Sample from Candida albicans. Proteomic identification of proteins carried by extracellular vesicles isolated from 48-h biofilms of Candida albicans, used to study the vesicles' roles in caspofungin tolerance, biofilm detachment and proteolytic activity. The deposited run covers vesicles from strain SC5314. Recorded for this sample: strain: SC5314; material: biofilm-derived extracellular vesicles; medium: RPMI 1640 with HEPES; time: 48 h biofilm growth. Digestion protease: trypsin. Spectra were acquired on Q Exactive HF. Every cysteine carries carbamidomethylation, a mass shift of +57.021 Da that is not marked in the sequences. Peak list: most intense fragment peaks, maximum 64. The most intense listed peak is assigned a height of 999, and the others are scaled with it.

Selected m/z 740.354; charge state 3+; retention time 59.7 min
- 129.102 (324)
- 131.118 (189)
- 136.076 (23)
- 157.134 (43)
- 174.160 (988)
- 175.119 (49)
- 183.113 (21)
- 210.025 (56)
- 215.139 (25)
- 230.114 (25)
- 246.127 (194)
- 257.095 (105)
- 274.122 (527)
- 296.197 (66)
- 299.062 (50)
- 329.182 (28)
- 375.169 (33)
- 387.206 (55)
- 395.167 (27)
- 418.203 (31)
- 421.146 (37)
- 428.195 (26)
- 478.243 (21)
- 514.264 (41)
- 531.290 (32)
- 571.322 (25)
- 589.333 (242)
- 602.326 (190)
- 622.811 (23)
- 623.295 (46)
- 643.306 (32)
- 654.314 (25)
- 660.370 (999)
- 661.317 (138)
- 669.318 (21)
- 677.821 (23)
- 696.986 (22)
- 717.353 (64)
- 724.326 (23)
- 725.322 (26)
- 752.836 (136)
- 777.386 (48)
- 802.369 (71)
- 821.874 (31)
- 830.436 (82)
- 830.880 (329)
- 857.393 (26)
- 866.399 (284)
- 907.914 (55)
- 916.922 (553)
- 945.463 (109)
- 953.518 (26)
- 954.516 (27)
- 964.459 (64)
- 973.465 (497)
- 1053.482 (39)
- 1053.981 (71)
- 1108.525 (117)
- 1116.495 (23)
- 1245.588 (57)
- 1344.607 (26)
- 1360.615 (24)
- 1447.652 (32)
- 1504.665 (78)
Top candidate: LCITAGVGSDHYDLDALNER
How sure: 99%
Elemental formula: C93H147N27O34S
Calculated mass: 2218.0324 Da
Cleavages seen: 18 of 19
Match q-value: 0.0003
Fragment ions: {"y1": 175.119, "y3": 418.203, "y4": 531.290, "y5": 602.326, "y6": 717.353, "y7": 830.436, "y8": 945.463, "y9": 1108.525, "y10": 1245.588, "y10^2": 623.295, "y11": 1360.615, "y12": 1447.652, "y12^2": 724.326, "y13": 1504.665, "y13^2": 752.836, "y14^2": 802.369, "y15^2": 830.880, "y16^2": 866.399, "y17^2": 916.922, "y18^2": 973.465, "y19^2": 1053.482, "b2": 274.122, "b3": 387.206, "y4-17": 514.264, "y15-18^2": 821.874, "y16-18^2": 857.393, "y17-18^2": 907.914, "y18-18^2": 964.459, "a2": 246.127, "internal IT": 215.139, "internal TAG": 230.114, "internal TAGV": 329.182, "internal CIT": 375.169, "Imm-Y": 136.076, "y19^2+i": 1053.981}